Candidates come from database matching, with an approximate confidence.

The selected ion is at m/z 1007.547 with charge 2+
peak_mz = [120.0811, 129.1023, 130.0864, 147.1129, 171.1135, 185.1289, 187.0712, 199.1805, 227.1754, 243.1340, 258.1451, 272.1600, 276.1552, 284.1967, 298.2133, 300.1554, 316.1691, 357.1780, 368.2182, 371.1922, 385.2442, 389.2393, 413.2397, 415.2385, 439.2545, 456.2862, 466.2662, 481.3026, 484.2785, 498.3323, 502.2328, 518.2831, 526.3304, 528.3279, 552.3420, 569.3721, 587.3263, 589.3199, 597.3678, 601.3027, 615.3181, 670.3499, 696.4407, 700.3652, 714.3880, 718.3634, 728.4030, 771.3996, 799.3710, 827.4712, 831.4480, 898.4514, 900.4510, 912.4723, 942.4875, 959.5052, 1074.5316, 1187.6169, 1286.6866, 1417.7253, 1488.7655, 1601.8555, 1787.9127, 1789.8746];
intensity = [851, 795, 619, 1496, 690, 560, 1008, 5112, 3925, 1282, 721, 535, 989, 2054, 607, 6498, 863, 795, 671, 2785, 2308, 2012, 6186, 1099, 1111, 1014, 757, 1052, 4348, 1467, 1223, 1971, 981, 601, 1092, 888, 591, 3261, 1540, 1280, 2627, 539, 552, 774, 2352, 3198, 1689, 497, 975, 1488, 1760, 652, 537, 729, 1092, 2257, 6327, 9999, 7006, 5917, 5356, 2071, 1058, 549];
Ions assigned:
m/z 147.11: y1+ +K
m/z 276.16: y2+ +E
m/z 389.24: y3+ +L
m/z 518.28: y4+ +E
m/z 589.32: y5+ +A
m/z 718.36: y6+ +E
m/z 831.45: y7+ +I
m/z 959.51: y8+ +Q
m/z 1074.53: y9+ +D
m/z 1187.62: y10+ +L
m/z 1286.69: y11+ +V
m/z 1417.73: y12+ +M
m/z 1488.77: y13+ +A
m/z 1601.86: y14+ +L
m/z 1787.91: y16+ +GE
m/z 227.18: b2+ +IL
m/z 284.20: b3+ +G
m/z 413.24: b4+ +E
m/z 597.37: b6+ +LA
m/z 728.40: b7+ +M
m/z 827.47: b8+ +V
m/z 129.10: y1-H2O+
m/z 130.09: y1-NH3+
m/z 258.15: y2-H2O+
m/z 942.49: y8-NH3+
m/z 199.18: a2+
m/z 385.24: a4+
m/z 171.11: internal-LG
m/z 185.13: internal-LA
m/z 187.07: internal-GE
m/z 243.13: internal-EL
m/z 300.16: internal-LGE
m/z 316.17: internal-LAM
m/z 357.18: internal-LDQ
m/z 371.19: internal-QIE
m/z 415.24: internal-LAMV
Suggested sequence: ILGELAMVLDQIEAELEK
Conf.: 0.99
Could also be: -
Modified residues: none | Elemental formula: C89H152N20O30S | Calculated monoisotopic mass: 2013.0704 Da | Intensity explained: 77% | Bonds covered: 16 of 17 | Protein's organism: Mus musculus | Order not shown by the fragments: none

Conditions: The specimen is from Mus musculus. Sample details: strain: C57BL/10J; extract: SDS lysate, MED FASP LysC and trypsin digest. Protein digestion was performed with trypsin. How were the spectra acquired? On Q Exactive HF, using HCD.